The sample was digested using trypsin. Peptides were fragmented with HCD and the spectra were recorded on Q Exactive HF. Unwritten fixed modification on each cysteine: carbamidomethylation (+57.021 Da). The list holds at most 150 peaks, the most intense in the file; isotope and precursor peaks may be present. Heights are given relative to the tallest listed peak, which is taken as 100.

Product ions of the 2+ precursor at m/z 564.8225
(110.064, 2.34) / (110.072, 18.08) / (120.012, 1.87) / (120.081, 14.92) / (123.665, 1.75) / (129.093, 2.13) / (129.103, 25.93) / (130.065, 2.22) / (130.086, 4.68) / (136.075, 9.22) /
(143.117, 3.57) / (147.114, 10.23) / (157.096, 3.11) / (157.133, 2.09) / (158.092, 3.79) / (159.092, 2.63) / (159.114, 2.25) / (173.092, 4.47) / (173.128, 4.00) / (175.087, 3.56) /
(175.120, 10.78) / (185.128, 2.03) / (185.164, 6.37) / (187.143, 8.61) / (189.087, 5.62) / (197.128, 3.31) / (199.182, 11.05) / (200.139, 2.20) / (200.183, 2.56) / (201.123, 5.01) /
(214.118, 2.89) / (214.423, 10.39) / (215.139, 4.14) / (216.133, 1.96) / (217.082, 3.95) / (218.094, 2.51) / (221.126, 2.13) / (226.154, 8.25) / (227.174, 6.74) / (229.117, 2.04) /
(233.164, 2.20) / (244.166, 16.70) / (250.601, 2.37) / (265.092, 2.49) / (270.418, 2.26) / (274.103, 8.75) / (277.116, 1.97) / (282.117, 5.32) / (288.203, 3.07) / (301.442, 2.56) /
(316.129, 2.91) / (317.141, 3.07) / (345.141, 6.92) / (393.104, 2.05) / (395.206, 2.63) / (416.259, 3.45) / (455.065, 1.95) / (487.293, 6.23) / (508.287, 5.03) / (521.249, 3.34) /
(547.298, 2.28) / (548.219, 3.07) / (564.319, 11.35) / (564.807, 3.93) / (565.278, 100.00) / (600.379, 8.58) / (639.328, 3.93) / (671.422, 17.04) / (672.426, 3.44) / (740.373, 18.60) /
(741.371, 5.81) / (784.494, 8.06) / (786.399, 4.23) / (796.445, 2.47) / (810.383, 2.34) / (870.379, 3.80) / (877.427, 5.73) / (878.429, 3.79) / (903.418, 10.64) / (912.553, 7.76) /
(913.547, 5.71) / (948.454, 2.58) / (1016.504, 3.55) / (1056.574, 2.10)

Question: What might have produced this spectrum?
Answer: SEGAIAIAGALR
Match confidence: 0.99

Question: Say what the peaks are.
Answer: 671.422 = y7 | 175.120 = y1 | 274.103 = b3 | 600.379 = y6 | 784.494 = y8 | 912.553 = y10 | 345.141 = b4 | 487.293 = y5 | 189.087 = a2 | 217.082 = b2 | 158.092 = y1-NH3 | 416.259 = y4 | 672.426 = y7 isotope | 288.203 = y2

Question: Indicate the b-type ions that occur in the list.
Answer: b2, b3 and b4.

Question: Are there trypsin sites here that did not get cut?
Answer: Missed sites: 0.